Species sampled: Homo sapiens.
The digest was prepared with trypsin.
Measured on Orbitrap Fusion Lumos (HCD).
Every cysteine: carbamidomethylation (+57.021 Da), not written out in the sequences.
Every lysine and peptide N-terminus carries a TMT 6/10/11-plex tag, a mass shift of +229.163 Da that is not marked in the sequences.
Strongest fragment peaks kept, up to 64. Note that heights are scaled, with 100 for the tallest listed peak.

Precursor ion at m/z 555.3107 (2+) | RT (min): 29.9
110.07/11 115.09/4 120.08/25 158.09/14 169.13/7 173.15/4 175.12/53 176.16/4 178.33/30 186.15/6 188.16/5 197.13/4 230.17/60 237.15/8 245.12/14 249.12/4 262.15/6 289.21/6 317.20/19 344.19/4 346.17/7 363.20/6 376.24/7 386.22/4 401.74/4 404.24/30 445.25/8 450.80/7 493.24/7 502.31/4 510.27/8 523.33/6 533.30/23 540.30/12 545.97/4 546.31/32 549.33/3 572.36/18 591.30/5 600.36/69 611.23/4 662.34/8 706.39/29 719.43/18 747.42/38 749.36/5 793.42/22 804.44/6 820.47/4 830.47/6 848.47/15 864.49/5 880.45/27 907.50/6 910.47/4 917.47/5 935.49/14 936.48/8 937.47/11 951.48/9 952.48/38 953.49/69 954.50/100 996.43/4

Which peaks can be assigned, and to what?
y1 +R 175.12, y2 +S 262.15, y3 +T 363.20, y4 +F 510.27, y6 +PV 706.39, y7 +S 793.42, b1 +S 317.20, b2 +S 404.24, b4 +PV 600.36, b5 +F 747.42, b6 +T 848.47, y1-NH3 158.09, y2-NH3 245.12, y3-NH3 346.17, y4-NH3 493.24, b2-H2O 386.22, b6-H2O 830.47, a1 289.21, a2 376.24, a4 572.36, a5 719.43, p-H2O++ 546.31, int(PV-CO) 169.13, int(PV) 197.13, int(FT) 249.12, immonium F 120.08, whole tag 230.17

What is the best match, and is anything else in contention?
SSPVFTSR (99%)